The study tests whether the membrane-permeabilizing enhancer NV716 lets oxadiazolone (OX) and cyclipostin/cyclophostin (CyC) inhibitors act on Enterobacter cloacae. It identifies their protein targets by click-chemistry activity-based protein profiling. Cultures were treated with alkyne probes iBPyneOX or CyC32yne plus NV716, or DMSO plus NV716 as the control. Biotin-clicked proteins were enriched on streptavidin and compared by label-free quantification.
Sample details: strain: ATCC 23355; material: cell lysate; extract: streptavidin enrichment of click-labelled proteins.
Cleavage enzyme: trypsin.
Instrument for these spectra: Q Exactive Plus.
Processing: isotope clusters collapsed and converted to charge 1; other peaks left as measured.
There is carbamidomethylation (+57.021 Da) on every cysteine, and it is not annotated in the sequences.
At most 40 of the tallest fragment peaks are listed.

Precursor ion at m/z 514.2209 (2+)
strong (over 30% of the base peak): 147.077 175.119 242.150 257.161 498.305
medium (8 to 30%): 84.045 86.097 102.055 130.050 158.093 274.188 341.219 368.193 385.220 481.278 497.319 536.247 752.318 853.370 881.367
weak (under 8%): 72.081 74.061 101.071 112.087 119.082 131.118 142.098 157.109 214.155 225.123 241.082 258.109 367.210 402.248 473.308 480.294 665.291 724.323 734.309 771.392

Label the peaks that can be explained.
| m/z | ion |
|---|---|
| 147.077 | y1 +Q |
| 536.247 | b4 |
| 665.291 | b5 +E |
| 752.318 | b6 +S |
| 881.367 | b7 +E |
| 130.050 | y1-NH3 |
| 258.109 | y2-H2O |
| 734.309 | b6-H2O |
| 724.323 | a6 |
| 853.370 | a7 |
| 74.061 | immonium T |
| 84.045 | immonium E-H2O |
| 101.071 | immonium Q |
| 102.055 | immonium E |
| 112.087 | immonium R-NH3 |

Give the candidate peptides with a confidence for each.
RYTDESEQ - 0.99

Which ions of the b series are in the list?
b4, b5, b6 and b7.

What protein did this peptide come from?
Aspartate ammonia-lyase (TUM16652_04680, A0ABD0BP20), residues 471 to 478 (other genes whose proteins hold it: 2).